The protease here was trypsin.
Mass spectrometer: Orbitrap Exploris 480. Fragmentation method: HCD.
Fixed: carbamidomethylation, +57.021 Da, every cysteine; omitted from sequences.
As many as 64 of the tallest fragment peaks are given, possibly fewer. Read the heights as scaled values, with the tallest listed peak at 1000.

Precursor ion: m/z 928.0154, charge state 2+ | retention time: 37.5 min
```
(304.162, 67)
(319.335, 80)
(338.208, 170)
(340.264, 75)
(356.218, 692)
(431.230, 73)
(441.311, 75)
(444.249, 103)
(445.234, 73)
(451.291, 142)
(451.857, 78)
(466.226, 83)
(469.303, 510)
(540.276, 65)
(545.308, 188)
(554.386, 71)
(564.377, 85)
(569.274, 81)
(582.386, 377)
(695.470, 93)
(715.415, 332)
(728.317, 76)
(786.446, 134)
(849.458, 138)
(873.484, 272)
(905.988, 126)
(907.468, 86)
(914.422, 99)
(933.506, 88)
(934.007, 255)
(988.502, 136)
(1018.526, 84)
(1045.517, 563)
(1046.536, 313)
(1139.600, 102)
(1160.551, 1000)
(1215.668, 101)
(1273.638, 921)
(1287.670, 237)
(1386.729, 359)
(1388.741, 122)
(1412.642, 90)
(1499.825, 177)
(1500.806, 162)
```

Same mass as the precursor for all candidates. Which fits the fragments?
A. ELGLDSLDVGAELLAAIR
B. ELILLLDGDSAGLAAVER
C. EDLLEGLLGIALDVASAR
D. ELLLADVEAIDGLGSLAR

ELILLLDGDSAGLAAVER, option B. Ion matches (b and y): 0 for A, 15 for B, 0 for C and 4 for D.

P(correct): 99%
Marked peaks: 304.162 y2 | 338.208 b3-18 | 356.218 b3 | 451.291 b4-18 | 469.303 b4 | 545.308 y5 | 564.377 b5-18 | 582.386 b5 | 695.470 b6 | 715.415 y7 | 786.446 y8 | 873.484 y9 | 988.502 y10 | 1045.517 y11 | 1160.551 y12 | 1273.638 y13 | 1386.729 y14 | 1499.825 y15